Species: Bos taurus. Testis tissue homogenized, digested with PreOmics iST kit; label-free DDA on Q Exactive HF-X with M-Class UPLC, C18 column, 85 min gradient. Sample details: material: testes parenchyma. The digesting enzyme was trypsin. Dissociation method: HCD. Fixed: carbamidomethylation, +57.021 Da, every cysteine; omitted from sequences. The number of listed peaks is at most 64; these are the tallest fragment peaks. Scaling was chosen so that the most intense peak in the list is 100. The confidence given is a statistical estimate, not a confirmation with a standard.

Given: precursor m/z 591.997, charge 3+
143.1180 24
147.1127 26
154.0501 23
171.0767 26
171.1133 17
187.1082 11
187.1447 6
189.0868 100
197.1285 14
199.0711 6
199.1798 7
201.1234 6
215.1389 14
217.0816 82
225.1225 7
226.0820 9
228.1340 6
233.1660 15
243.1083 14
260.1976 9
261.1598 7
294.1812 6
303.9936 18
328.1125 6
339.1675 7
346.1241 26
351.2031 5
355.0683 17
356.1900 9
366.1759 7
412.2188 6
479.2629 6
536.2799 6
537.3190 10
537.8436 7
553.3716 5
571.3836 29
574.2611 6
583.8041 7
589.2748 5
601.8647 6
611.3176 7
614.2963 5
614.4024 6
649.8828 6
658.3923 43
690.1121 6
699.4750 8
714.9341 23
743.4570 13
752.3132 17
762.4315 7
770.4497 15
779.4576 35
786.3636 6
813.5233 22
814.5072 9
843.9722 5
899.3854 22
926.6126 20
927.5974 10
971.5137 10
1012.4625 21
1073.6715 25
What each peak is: y1 = 147.1127 | y3^2 = 187.1447 | a2 = 189.0868 | int. TL-H2O = 197.1285 | b2-H2O = 199.0711 | int. TL = 215.1389 | b2 = 217.0816 | int. IN = 228.1340 | int. FL-CO = 233.1660 | int. NQ = 243.1083 | y2 = 260.1976 | int. FL = 261.1598 | b3-H2O = 328.1125 | b3 = 346.1241 | y5-H2O = 553.3716 | y5 = 571.3836 | y11-NH3^2 = 649.8828 | y11^2 = 658.3923 | y6 = 699.4750 | y12^2 = 714.9341 | y13-H2O^2 = 770.4497 | y13^2 = 779.4576 | y7 = 813.5233 | y14^2 = 843.9722 | y8 = 926.6126 | y9 = 1073.6715
Call: SEEINQFLNKPTLLK
Certainty: near certain
Formula: C80H132N20O25 | Calculated mass: 1772.9672 Da | Organism: Bos taurus